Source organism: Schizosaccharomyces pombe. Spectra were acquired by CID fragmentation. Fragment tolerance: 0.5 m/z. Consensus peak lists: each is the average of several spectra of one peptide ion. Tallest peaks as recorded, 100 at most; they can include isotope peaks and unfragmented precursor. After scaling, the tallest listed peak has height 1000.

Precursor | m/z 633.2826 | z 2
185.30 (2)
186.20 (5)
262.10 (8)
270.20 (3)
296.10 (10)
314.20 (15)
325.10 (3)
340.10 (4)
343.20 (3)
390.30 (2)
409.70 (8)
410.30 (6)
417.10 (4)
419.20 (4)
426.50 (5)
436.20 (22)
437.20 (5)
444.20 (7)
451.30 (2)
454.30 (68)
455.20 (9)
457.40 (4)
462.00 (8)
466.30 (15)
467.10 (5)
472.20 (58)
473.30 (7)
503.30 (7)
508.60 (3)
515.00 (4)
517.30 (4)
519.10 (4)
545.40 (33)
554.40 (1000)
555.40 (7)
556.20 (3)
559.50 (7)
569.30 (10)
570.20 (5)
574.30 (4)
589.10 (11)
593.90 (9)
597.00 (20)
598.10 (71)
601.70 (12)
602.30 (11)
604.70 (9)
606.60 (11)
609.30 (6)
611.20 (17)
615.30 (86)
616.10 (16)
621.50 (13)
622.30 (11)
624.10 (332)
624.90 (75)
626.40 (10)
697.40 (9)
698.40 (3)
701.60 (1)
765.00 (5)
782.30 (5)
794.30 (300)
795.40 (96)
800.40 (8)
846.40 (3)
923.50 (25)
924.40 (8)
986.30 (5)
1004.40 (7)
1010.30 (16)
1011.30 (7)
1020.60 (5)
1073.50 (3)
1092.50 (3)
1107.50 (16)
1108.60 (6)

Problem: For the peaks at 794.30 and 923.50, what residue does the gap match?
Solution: Peak-to-peak difference 129.20; matches glutamate (E), residue mass 129.04.

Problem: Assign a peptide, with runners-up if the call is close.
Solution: GTPSEPAC[Carbamidomethyl]GFSR (prob. 99%)

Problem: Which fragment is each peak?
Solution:
m/z 454.30: b5-H2O
m/z 455.20: b5-H2O 13C
m/z 472.20: b5
m/z 473.30: b5 13C
m/z 545.40: y10-H2O^2
m/z 554.40: y10^2
m/z 624.10: parent-H2O^2
m/z 794.30: y7
m/z 795.40: y7 13C
m/z 923.50: y8
m/z 924.40: y8 13C

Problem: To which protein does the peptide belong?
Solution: Monothiol glutaredoxin-4 (grx4, O74790), residues 165 to 176.

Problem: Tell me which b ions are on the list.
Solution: b5.

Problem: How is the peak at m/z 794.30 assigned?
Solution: It is y7 at m/z 794.30: the last 7 residues (PACGFSR), charge 1+.

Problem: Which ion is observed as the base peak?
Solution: m/z 554.40 corresponds to y10^2, i.e. the last 10 residues (PSEPACGFSR), charge 2+.